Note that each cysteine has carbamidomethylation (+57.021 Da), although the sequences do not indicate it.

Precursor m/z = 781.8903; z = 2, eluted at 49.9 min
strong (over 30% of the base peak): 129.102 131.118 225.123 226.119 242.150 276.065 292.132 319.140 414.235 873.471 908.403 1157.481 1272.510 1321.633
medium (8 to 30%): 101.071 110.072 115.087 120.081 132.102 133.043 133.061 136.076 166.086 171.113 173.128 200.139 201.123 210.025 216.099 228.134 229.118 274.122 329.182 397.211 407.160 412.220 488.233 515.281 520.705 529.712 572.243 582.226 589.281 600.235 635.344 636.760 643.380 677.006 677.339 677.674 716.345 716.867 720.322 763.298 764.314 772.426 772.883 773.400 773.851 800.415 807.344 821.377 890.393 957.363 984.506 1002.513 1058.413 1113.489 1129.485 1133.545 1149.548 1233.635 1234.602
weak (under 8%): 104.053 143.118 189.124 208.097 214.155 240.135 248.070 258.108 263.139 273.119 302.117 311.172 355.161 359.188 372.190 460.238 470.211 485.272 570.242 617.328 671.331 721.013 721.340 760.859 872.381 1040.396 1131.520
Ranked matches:
* IQSTMETEKTPQGL: 0.99
Modifications: none
Elemental formula: C65H111N17O25S
Monoisotopic mass: 1561.7658 Da
Mass error: +0.2 ppm
Explained intensity: 36%
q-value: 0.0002
From protein: EKC/KEOPS complex subunit TP53RK (TP53RK, Q96S44)
Protein positions: 126-139
Protein's organism: Homo sapiens
Observed mass: 1561.766 Da
Stretches of unproven order: I1-Q2, P11-Q12
Fragment ions: 101.071 = Imm-Q | 104.053 = Imm-M | 132.102 = y1 | 171.113 = y2-H2O | 189.124 = y2 | 214.155 = a2 | 225.123 = b2-NH3 | 242.150 = b2 | 311.172 = b3-H2O | 329.182 = b3 | 397.211 = y4-NH3 | 412.220 = b4-H2O | 414.235 = y4 | 460.238 = int. TEKT | 488.233 = int. ETEK | 515.281 = y5 | 643.380 = y6 | 716.345 = b13^2 | 772.426 = y7 | 772.883 = precursor-H2O^2 | 873.471 = y8 | 984.506 = y9-H2O | 1002.513 = y9 | 1133.545 = y10 | 1149.548 = b10 | 1234.602 = y11 | 1321.633 = y12

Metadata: Source organism: Homo sapiens. Sample conditions: material: prefrontal cortex, sarkosyl-insoluble filament extract; clinical group: FTLD-TDP type C; extract: sarkosyl-insoluble, chymotrypsin digest; fraction: 1. The proteins had been digested by chymotrypsin. The instrument in this experiment was Q Exactive Plus; ions were fragmented by HCD.